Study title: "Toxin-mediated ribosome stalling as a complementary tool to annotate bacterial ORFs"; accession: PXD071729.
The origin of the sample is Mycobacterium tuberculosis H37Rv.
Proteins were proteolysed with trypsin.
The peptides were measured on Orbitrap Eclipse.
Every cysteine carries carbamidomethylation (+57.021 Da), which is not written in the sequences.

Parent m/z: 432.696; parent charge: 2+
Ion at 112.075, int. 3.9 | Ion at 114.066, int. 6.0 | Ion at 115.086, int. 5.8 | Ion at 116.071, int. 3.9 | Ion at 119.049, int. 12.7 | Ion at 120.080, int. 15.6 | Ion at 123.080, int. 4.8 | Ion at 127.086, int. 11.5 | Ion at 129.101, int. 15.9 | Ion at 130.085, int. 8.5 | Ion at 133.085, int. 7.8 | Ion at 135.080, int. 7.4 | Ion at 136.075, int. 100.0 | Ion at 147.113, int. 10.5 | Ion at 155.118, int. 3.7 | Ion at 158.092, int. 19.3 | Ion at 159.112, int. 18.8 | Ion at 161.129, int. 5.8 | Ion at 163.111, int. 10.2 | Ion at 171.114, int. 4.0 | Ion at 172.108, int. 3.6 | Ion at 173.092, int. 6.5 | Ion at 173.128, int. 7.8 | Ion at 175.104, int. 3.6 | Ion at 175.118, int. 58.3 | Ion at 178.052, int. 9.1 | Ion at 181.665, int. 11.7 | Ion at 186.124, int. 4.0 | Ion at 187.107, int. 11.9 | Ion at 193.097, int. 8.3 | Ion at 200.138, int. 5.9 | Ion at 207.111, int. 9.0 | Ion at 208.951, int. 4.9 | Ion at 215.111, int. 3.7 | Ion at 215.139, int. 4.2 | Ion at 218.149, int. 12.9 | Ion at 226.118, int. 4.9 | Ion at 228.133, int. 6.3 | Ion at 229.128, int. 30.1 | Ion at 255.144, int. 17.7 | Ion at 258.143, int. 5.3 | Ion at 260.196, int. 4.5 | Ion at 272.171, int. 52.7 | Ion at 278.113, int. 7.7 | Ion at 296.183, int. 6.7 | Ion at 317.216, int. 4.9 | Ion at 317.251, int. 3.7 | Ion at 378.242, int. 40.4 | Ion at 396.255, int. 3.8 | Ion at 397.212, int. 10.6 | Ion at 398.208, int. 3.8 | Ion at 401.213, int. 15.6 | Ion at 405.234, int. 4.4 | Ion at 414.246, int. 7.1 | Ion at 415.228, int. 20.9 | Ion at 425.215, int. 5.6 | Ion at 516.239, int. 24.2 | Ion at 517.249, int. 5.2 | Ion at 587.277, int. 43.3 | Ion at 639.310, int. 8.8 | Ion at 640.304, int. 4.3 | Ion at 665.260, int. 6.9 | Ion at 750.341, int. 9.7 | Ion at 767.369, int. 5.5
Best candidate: GGYADEPR (99%)
Molecular formula: C36H53N11O14
Monoisotopic mass: 863.3773 Da
Share of listed intensity explained: 43%
Cleavages seen: 6 of 7
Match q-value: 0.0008
Protein: Cell division protein SepF (sepF, P9WGJ5)
Position in protein: 75-82
Neutral mass: 863.377 Da
Order not fixed by the main ion series: none
Peak labels:
imm. Y	136.075
y(1)-NH3	158.092
y(1)	175.118
y(2)-NH3	255.144
y(2)	272.171
b(3)	278.113
y(3)	401.213
y(4)	516.239
y(5)	587.277
y(6)	750.341